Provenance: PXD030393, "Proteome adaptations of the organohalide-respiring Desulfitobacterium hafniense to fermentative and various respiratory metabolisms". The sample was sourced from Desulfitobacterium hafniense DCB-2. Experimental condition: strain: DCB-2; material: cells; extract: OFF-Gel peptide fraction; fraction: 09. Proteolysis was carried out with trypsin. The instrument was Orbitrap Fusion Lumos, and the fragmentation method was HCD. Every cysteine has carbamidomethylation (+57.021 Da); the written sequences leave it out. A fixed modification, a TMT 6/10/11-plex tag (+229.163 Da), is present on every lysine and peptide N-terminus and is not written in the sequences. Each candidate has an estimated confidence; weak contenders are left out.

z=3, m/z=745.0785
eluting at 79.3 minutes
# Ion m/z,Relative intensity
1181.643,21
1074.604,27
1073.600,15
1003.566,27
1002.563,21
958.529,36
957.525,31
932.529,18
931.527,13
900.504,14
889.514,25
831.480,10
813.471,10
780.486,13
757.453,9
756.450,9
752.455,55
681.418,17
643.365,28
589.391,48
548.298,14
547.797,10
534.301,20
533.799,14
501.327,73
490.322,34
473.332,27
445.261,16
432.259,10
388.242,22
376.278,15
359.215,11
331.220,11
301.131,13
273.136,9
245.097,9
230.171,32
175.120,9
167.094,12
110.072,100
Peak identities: 110.072 is imm(H), 230.171 is tag ion, 245.097 is int(PM[+15.9949]), 273.136 is int(HY-CO), 301.131 is int(HY), 331.220 is b1+, 376.278 is y1+, 388.242 is b2+, 445.261 is y5++, 473.332 is a3+, 490.322 is y2+, 501.327 is b3+, 589.391 is y3+, 681.418 is b5-CH4SO+, 752.455 is y4+, 780.486 is b6-CH4SO+, 889.514 is y5+, 1181.643 is b10-CH4SO+
Candidate peptides:
  TGIPM[+15.9949]VATNDVHYVNK (0.99)
Formula: C93[13C]8H163N23[15N]2O29S | Monoisotopic mass: 2232.1978 Da | Mass error: +7.1 ppm | Cleavages seen: 8 of 15 | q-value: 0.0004 | Source protein: DNA polymerase III subunit alpha (Dhaf_2410, B8FTK4) | Observed mass: 2232.214 Da | Residues the ladder does not order: P4-V11
Probable co-eluting peptide: EIGNIGSGHAATALSTM[+15.9949]LSR (3+), giving 175.120 is y1+, 643.365 is b4+, 756.450 is b5+, 813.471 is b6+, 900.504 is b7+, 957.525 is b8+